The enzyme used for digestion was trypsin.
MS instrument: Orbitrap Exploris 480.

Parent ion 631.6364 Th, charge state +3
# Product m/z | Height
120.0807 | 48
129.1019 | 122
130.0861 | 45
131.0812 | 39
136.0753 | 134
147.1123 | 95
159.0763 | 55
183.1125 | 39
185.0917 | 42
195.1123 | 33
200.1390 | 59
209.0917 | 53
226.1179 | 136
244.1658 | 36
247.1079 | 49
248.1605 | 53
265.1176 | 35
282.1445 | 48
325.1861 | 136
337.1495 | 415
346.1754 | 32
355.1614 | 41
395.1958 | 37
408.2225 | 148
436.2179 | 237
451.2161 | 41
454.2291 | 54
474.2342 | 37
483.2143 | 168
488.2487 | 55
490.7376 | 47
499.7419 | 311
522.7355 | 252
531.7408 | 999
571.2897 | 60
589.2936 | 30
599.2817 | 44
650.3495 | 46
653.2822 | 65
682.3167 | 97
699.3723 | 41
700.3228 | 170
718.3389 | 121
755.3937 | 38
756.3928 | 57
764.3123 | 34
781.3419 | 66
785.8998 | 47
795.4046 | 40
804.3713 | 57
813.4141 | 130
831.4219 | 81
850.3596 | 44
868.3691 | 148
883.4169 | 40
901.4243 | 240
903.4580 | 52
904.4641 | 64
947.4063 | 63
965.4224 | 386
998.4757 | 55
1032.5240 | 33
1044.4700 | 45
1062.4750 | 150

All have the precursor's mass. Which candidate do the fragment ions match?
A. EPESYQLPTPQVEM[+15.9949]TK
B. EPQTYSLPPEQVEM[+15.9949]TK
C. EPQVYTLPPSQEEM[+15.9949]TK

Answer: C

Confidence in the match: 0.99
Assignments: y(1)+ = 147.1123; y(2)+ = 248.1605; y(3)+ = 395.1958; y(5)+ = 653.2822; y(6)+ = 781.3419; y(7)+ = 868.3691; y(8)+ = 965.4224; y(8)++ = 483.2143; y(9)+ = 1062.4750; y(9)++ = 531.7408; b(3)+ = 355.1614; b(4)+ = 454.2291; b(6)+ = 718.3389; b(7)+ = 831.4219; y(1)-H2O+ = 129.1019; y(1)-NH3+ = 130.0861; y(6)-NH3+ = 764.3123; y(7)-CH4SO+ = 804.3713; y(7)-H2O+ = 850.3596; y(8)-CH4SO+ = 901.4243; y(8)-H2O+ = 947.4063; y(8)-CH4SO++ = 451.2161; y(9)-CH4SO+ = 998.4757; y(9)-H2O+ = 1044.4700; y(9)-CH4SO++ = 499.7419; y(9)-H2O++ = 522.7355; b(2)-H2O+ = 209.0917; b(3)-H2O+ = 337.1495; b(4)-H2O+ = 436.2179; b(5)-H2O+ = 599.2817; b(6)-H2O+ = 700.3228; b(7)-H2O+ = 813.4141; internal-PS = 185.0917; internal-PP = 195.1123; internal-PQ = 226.1179; internal-YT-H2O = 247.1079; internal-YT = 265.1176; internal-PPS = 282.1445; internal-PQV = 325.1861; internal-PQVY = 488.2487; internal-PQVYT = 589.2936; immonium Y = 136.0753